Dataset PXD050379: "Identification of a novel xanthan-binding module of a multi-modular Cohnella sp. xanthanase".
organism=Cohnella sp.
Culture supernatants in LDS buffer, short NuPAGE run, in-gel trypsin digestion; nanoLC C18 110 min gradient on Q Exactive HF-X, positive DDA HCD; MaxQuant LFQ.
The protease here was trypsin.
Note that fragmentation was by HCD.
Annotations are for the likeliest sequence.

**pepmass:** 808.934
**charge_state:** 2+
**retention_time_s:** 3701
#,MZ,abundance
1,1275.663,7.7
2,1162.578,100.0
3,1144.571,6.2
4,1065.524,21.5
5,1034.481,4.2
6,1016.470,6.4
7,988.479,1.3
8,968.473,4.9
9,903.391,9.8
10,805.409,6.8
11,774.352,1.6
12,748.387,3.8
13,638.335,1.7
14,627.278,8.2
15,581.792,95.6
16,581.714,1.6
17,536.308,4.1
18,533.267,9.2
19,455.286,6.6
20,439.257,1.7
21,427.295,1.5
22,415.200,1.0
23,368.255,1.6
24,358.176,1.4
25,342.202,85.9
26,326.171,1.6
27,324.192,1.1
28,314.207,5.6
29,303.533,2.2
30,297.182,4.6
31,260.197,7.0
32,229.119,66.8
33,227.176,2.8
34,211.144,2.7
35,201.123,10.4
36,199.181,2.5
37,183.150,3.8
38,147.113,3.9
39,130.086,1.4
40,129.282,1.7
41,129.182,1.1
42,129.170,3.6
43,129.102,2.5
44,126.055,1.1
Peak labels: 129.10 (y1-H2O); 130.09 (y1-NH3); 147.11 (y1); 183.15 (internal LP-CO); 199.18 (internal LI-CO); 201.12 (a2); 211.14 (internal LP); 227.18 (internal LI); 229.12 (b2); 260.20 (y2); 314.21 (a3); 324.19 (b3-H2O); 342.20 (b3); 358.18 (internal PPY); 415.20 (internal PPYG); 427.30 (a4); 455.29 (b4); 533.27 (y9 2+); 536.31 (y4); 581.79 (y10 2+); 627.28 (internal PPYGPD); 638.34 (y11 2+); 748.39 (y6); 805.41 (y7); 968.47 (y8); 1065.52 (y9); 1144.57 (y10-H2O); 1162.58 (y10); 1275.66 (y11)
First choice: DLILPPYGPDFELK
Estimated probability: 99%
Also possible: none
Mods: none; Calculated mass: 1615.8498 Da; Explained intensity: 92%; Neutral mass: 1615.853 Da